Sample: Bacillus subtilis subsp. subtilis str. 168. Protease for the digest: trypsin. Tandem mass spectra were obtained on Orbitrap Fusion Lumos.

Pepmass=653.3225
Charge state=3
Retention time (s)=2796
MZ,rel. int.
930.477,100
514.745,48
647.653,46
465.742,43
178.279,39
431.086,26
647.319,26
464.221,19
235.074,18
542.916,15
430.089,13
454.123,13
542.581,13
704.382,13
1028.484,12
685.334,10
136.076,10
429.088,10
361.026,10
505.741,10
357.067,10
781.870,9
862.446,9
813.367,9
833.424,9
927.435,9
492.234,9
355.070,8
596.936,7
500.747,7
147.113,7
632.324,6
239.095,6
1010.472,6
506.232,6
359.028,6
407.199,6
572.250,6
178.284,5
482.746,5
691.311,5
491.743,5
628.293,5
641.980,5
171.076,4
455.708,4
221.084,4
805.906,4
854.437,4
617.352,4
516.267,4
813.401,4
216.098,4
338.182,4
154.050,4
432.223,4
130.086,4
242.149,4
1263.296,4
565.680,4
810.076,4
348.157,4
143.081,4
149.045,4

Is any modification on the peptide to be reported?
Yes. Modification entry: oxidation on M2.

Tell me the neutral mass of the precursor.
The expression (m/z − 1.00728) × 3 evaluates to 1956.946 Da.

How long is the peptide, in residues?
Residues: 17.

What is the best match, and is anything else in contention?
#1 SM[Oxidation]LSHIQNTPESDELLK [99%]

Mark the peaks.
y1 = 147.113, y5 = 617.352, y6 = 704.382, y7 = 833.424, y8 = 930.477, y8 2+ = 465.742, y9 2+ = 516.267, y14 2+ = 805.906, y15 2+ = 862.446, b2 = 235.074, b3 = 348.157, b5 = 572.250, b6 = 685.334, b7 2+ = 407.199, b8 = 927.435, b8 2+ = 464.221, b9 = 1028.484, b9 2+ = 514.745, y1-NH3 = 130.086, b2-CH4SO = 171.076, b8-NH3 2+ = 455.708, b9-H2O = 1010.472, b9-H2O 2+ = 505.741, b9-NH3 2+ = 506.232, parent-H2O 3+ = 647.319, parent-NH3 3+ = 647.653, int. NT = 216.098, int. IQ = 242.149, int. LSH = 338.182